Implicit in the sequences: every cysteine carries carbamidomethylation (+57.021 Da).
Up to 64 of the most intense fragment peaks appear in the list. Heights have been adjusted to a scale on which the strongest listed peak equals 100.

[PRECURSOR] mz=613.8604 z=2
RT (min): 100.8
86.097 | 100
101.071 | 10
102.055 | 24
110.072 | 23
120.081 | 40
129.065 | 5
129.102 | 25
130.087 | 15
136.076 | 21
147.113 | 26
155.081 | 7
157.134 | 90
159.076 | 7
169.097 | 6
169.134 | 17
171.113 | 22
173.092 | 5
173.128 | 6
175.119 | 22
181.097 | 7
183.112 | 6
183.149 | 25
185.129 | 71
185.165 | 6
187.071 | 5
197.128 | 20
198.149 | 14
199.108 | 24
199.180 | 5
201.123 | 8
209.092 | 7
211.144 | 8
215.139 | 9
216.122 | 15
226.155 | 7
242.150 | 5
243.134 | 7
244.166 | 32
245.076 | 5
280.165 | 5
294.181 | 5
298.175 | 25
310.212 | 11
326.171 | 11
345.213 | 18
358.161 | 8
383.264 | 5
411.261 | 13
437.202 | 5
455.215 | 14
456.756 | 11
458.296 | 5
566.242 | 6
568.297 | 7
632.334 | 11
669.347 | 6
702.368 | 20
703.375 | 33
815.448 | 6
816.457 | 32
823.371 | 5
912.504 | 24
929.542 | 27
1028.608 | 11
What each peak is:
86.097 L/I immonium
102.055 E immonium
171.113 a2
175.119 y1
181.097 b2-H2O
199.108 b2
280.165 b3-H2O
298.175 b3
310.212 internal PVL
383.264 a4
411.261 b4
456.756 y8-NH3++
632.334 y5
703.375 y6
816.457 y7
929.542 y8
1028.608 y9
Proposed sequence: TPVLIATENLR (almost certain, 99%)
Mods: none; Calculated mass: 1225.7030 Da; Share of listed intensity explained: 35%; Backbone bonds with an ion: 6 of 10; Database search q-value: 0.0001; Taxon: Caenorhabditis elegans; Neutral mass: 1225.706 Da; Order not shown by the fragments: T1-P2, T7-L10
Probably mixed in: ALEPIDEITPK, charge 2, m/z 613.34; its peaks: y1 147.113, b2 185.129, y2 244.166, y3 345.213, y4 458.296, y6 702.368, y7 815.448, y8 912.504

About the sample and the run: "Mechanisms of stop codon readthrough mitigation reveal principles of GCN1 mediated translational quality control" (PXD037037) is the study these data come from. Organisms in this study: Caenorhabditis elegans and Homo sapiens. Enzymatic digestion was performed using trypsin. Which instrument and fragmentation? Q Exactive HF and HCD.